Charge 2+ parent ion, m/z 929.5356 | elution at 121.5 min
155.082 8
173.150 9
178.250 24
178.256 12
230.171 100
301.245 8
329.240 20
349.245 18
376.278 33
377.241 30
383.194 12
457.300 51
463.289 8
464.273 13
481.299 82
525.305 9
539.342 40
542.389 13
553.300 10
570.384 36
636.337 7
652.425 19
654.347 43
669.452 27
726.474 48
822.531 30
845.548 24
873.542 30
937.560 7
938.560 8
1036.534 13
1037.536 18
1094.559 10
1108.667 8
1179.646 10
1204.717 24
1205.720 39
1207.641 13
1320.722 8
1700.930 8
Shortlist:
* (+229.16)-FSW(+3.99)PGLDGLIYK(+229.16) | 90%
PTMs: a TMT 6/10/11-plex tag on the N-terminus, oxidation to kynurenine on W3 and a TMT 6/10/11-plex tag on K12; Monoisotopic mass: 1857.0442 Da; Precursor mass error: +6.7 ppm; Matched intensity: 44%; Protein's organism: Desulfitobacterium hafniense; Measured neutral mass: 1857.057 Da; Residues whose order the peaks leave open: P4-L6, G8-L9
What each peak is: 230.17 [intact tag], 654.35 [b3], 539.34 [y2], 376.28 [y1], 377.24 [b1], 822.53 [y5], 1204.72 [y9], 652.43 [y3], 349.25 [a1], 464.27 [b2], 1036.53 [b7], 383.19 [int PGLD], 553.30 [int PGLDGL], 938.56 [y6 iso1], 937.56 [y6], 636.34 [b3-H2O]

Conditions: The analysed material came from Desulfitobacterium hafniense DCB-2. Sample conditions: strain: DCB-2; material: cells; extract: OFF-Gel peptide fraction; fraction: 05. Protein cleavage by trypsin. Peptides were fragmented with HCD and the spectra were recorded on Orbitrap Fusion Lumos.